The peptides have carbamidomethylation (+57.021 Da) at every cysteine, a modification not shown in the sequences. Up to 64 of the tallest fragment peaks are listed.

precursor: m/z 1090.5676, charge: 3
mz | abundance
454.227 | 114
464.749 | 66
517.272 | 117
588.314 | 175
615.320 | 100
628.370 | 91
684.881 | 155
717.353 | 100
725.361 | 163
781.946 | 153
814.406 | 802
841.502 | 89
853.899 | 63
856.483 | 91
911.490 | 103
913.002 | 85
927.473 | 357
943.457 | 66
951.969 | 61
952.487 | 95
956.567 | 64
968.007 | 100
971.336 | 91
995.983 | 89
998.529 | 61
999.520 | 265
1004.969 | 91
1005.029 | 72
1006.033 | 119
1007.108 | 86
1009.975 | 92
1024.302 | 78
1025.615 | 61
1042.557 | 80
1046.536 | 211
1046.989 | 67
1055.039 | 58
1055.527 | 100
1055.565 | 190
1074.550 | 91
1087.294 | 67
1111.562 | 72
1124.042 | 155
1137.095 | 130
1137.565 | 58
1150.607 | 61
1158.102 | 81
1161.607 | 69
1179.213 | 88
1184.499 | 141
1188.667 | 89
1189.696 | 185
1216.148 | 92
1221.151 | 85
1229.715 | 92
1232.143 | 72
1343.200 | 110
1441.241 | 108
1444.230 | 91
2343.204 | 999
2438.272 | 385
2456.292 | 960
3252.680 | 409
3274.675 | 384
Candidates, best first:
1. LDRPFLVLATQNPVEQEGTYALPEAQVDR, good
Theoretical neutral mass: 3268.6728 Da | Precursor mass error: +2.5 ppm | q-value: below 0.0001 | Protein: MoxR-like ATPase (SAMN05444388_10999, A0A1M6P134) | Neutral mass: 3268.681 Da
Fragment ions: 454.23 -> internal PVEQ, 517.27 -> y4, 588.31 -> y5, 684.88 -> b12 2+, 717.35 -> y6, 814.41 -> y7, 841.50 -> b7, 911.49 -> b16 2+, 927.47 -> y8, 998.53 -> y9, 1025.62 -> b9, 1046.54 -> b19-NH3 2+, 1055.04 -> b19 2+, 1161.61 -> y10, 1441.24 -> b26 2+, 2343.20 -> b21, 2438.27 -> b22-H2O, 2456.29 -> b22

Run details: The sample derives from Flavobacterium johnsoniae. Sample conditions: medium: CYE medium. Proteolysis was carried out with trypsin. Instrument for these spectra: timsTOF Pro.